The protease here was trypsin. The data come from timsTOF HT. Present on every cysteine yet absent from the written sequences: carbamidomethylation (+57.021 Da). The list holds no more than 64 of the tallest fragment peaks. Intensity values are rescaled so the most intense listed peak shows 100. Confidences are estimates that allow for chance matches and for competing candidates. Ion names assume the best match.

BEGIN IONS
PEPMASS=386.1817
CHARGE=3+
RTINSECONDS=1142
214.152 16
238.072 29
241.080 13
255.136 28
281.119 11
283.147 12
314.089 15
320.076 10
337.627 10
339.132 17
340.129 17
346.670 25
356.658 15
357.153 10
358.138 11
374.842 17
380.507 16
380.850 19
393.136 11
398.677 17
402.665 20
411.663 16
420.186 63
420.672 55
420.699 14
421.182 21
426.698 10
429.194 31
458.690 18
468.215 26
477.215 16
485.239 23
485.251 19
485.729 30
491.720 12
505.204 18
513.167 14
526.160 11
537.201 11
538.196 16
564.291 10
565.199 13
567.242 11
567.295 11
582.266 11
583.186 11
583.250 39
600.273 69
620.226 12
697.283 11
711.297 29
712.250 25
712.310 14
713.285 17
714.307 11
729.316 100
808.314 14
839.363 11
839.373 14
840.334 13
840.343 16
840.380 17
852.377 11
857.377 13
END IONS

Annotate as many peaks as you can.
- y4, 485.251
- y5, 600.273
- y6, 729.316
- y7, 857.377
- y7++, 429.194
- y8++, 485.729
- y4-NH3, 468.215
- y5-H2O, 582.266
- y5-NH3, 583.250
- y6-H2O, 711.297
- y7-H2O, 839.363
- y7-NH3, 840.343
- y7-H2O++, 420.186
- y7-NH3++, 420.672
- y8-NH3++, 477.215
- p-NH3+++, 380.507

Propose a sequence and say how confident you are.
- WLQEDSNHK	98%

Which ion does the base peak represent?
Identity of m/z 729.316: y6 - the last 6 residues (EDSNHK), charge 1+.

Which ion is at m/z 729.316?
Ion: y6. m/z: 729.316. Corresponds to the last 6 residues (EDSNHK), charge 1+.

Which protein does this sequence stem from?
PD(D/E)XK endonuclease domain-containing protein (NEF87_002783, A0ABY6HSL3), residues 112 to 120.

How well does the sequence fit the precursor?
Calculated m/z 386.1842 implies an error of -6.6 ppm.